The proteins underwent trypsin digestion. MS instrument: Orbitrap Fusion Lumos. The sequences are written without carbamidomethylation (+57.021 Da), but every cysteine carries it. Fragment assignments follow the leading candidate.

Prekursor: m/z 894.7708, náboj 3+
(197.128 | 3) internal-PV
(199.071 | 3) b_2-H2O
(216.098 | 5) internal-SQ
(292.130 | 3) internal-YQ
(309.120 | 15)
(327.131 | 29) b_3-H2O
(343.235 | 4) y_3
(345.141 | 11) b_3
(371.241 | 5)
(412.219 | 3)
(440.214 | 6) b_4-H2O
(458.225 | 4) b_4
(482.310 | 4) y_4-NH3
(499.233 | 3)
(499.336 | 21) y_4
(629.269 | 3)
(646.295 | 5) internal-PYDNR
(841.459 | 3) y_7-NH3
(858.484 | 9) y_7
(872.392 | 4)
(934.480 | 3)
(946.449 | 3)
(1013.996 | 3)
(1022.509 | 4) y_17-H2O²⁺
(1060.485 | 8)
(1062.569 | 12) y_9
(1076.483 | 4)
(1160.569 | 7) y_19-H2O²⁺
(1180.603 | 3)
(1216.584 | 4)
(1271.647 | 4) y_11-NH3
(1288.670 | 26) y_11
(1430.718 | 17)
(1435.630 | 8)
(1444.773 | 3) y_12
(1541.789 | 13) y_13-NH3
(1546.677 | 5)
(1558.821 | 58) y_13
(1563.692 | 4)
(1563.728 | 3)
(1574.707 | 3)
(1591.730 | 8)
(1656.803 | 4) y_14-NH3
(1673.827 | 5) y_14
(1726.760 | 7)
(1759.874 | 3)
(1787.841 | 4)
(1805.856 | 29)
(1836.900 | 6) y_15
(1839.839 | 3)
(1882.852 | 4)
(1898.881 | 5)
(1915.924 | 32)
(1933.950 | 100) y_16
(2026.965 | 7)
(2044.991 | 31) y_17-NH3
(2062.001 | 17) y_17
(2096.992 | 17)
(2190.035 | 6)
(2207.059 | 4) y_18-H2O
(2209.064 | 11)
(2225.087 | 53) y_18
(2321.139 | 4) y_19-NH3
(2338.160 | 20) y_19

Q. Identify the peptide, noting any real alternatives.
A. ESQLYQPYDNRPEGFPFDRPVK, probability 99%

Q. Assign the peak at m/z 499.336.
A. m/z 499.336 is labelled y_4, which refers to the last 4 residues (RPVK), charge 1+.

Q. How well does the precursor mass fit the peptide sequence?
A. m/z calculated: 894.7697. Resulting error: +1.2 ppm.